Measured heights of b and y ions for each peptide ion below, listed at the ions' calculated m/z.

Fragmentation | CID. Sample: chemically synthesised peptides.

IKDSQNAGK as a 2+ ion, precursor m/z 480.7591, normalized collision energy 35
147.113	316	y1
195.111	60	y4^2
204.134	96	y2
242.186	427	b2
259.140	182	y5^2
275.171	475	y3
357.213	180	b3
379.196	521	b7^2
389.214	799	y4
424.217	684	y8^2
444.245	312	b4
517.273	154	y5
572.304	84	b5
604.305	155	y6
686.347	154	b6
719.332	999	y7
757.384	505	b7
814.405	591	b8
847.427	182	y8

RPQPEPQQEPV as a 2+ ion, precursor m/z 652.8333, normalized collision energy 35
215.139	384	y2
254.161	82	b2
344.182	35	y3
353.188	2	b6^2
382.220	70	b3
417.217	10	b7^2
472.240	29	y4
479.272	3	b4
481.246	70	b8^2
545.767	580	b9^2
594.294	162	b10^2
600.299	2	y5
608.315	217	b5
697.352	137	y6
705.368	8	b6
826.394	2	y7
833.426	104	b7
923.447	59	y8
961.485	195	b8
1051.505	62	y9
1090.528	999	b9

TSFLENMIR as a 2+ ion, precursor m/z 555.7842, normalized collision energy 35
175.119	99	y1
189.087	108	b2
267.147	2	y4^2
288.203	171	y2
331.668	4	y5^2
336.155	206	b3
388.210	7	y6^2
419.243	114	y3
449.239	194	b4
461.744	999	y7^2
505.260	69	y8^2
533.286	502	y4
578.282	88	b5
662.329	983	y5
692.325	32	b6
775.413	774	y6
823.365	68	b7
922.482	737	y7
936.450	110	b8
1009.514	25	y8

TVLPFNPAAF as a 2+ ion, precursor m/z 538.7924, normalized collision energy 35
166.086	349	y1
201.123	159	b2
237.123	165	y2
308.160	20	y3
314.207	284	b3
405.213	699	y4
411.260	31	b4
519.256	287	y5
558.329	172	b5
666.325	50	y6
672.372	706	b6
763.377	672	y7
769.424	6	b7
840.461	322	b8
876.461	47	y8
911.499	999	b9

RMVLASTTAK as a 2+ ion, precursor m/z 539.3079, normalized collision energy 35
218.150	188	y2
254.142	43	y5^2
286.173	28	b5^2
288.149	64	b2
319.198	107	y3
329.689	61	b6^2
346.203	7	y7^2
380.213	20	b7^2
387.217	70	b3
420.245	76	y4
430.737	56	b8^2
461.257	50	y9^2
466.255	61	b9^2
500.301	249	b4
507.277	652	y5
571.338	306	b5
578.314	105	y6
658.370	224	b6
691.398	96	y7
759.418	210	b7
790.467	51	y8
860.466	410	b8
921.507	142	y9
931.503	999	b9